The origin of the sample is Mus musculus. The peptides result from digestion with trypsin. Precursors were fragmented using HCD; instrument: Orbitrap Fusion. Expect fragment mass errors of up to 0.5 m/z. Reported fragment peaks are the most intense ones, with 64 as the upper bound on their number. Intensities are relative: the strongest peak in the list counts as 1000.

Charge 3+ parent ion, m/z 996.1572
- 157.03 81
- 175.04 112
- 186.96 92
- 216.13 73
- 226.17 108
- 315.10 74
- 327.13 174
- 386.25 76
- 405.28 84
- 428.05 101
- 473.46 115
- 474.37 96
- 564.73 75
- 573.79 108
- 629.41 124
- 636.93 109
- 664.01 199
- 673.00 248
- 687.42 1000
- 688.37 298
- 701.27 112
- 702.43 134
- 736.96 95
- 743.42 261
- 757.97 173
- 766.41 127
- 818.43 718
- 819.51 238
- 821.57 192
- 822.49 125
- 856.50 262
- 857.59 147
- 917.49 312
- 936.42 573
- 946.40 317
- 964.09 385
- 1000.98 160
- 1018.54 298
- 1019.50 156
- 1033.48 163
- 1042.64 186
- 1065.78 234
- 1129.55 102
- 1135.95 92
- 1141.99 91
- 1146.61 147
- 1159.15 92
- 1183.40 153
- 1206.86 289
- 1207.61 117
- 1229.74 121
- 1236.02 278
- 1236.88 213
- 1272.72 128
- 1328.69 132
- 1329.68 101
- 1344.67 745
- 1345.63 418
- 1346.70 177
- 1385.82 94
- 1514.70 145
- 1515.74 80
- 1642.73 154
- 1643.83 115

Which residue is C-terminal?
That is arginine (R).

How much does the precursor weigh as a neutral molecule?
Neutral mass = 3 × (m/z − 1.00728) = 2985.450 Da.

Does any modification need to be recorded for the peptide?
No modifications to list.

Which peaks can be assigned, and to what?
y1 +R at 175.04 | y3 +VM at 405.28 | y6 +PGQ at 687.42 | y7 +M at 818.43 | y8 +V at 917.49 | y9 +T at 1018.54 | y10 +Q at 1146.61 | y10^2+ at 573.79 | y12 +PT at 1344.67 | y12^2+ at 673.00 | y13^2+ +Q at 736.96 | b4 at 327.13 | b7 +RFI at 743.42 | b8 +I at 856.50 | b10 +GE at 1042.64 | b11 +S at 1129.55 | b12^2+ +Q at 629.41 | b13 +A at 1328.69 | b14 +G at 1385.82 | b15 +E at 1514.70 | b15^2+ at 757.97 | b16 +Q at 1642.73 | y18-H2O^2+ at 964.09 | y6 isotope at 688.37 | y7 isotope at 819.51 | b8 isotope at 857.59 | y9 isotope at 1019.50 | b13 isotope at 1329.68 | y12 isotope at 1345.63 | b15 isotope at 1515.74 | b16 isotope at 1643.83

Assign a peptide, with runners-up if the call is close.
GPGDRFIIGESQAGEQPTQTVMPGQVMR [99%]

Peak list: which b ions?
b4, b7, b8, b10, b11, b12, b13, b14, b15 and b16.

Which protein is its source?
Gephyrin (Gphn, Q8BUV3), residues 416 to 443.

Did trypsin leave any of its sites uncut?
The peptide has 1, after R5.